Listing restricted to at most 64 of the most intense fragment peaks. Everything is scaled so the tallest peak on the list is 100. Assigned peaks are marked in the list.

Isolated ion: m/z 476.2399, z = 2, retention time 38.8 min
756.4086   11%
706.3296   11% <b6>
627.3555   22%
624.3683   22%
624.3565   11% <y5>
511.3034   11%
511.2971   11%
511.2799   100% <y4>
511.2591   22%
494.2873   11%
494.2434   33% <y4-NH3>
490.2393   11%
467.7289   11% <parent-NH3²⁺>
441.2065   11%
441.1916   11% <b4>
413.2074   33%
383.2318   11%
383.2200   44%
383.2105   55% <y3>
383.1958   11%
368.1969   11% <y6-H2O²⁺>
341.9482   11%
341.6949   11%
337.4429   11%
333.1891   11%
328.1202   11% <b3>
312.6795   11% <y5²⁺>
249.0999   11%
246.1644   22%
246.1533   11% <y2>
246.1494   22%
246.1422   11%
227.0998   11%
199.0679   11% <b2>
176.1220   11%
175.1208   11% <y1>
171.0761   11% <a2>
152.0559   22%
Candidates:
* [Gln->pyro-Glu]-QSELQHAR (99%)
Calculated monoisotopic mass: 950.4570 Da
Intensity explained: 45%
Cleavages seen: 6 of 7
Species: Chlamydomonas reinhardtii
Precursor neutral mass: 950.465 Da

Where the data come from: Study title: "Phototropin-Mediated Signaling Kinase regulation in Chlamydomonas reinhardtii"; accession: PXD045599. Derived from Chlamydomonas reinhardtii. Protein digestion was performed with trypsin. Instrument: TripleTOF 5600.